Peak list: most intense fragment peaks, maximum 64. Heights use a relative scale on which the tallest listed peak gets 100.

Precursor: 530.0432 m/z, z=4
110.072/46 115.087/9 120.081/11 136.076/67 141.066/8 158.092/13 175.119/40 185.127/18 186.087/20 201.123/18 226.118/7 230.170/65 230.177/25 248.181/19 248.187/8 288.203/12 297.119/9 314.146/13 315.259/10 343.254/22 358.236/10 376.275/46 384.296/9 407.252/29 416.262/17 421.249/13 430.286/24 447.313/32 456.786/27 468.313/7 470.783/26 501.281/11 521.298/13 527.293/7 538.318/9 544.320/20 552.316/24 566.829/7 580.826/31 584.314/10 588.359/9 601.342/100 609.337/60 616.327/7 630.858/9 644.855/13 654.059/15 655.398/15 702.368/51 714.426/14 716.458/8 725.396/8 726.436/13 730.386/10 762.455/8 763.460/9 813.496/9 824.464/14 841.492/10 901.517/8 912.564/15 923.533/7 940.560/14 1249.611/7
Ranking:
  (tmt)-VRPC(cam)VVYGGADIGQQIR - 0.99
Modified residues: a TMT 6/10/11-plex tag on the N-terminus and carbamidomethylation on C4
Chemical formula: C89[13C]4H154N27[15N]O26S
Backbone bonds with an ion: 12 of 16
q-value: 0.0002
Order taken from the database: V1-V5
Fragment ions: 175.12 is y1 | 288.20 is y2 | 416.26 is y3 | 544.32 is y4 | 601.34 is y5 | 714.43 is y6 | 841.49 is b5 | 421.25 is b5 2+ | 940.56 is b6 | 470.78 is b6 2+ | 552.32 is b7 2+ | 580.83 is b8 2+ | 609.34 is b9 2+ | 644.86 is b10 2+ | 702.37 is b11 2+ | 158.09 is y1-NH3 | 527.29 is y4-NH3 | 584.31 is y5-NH3 | 468.31 is b2-NH3 | 725.40 is b4-NH3 | 824.46 is b5-NH3 | 923.53 is b6-NH3 | 813.50 is a5 | 912.56 is a6 | 186.09 is internal GQ | 314.15 is internal GQQ | 136.08 is Imm-Y | 230.17 is cleaved tag

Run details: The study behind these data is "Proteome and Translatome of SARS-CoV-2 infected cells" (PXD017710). Source species: Homo sapiens. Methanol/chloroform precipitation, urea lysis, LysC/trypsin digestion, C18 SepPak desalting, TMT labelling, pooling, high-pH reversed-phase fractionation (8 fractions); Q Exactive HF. Sample details: run type: fraction series; material: cells; fraction: 5. Proteins were subjected to digestion with trypsin. The instrument in this experiment was Q Exactive HF; ions were fragmented by HCD.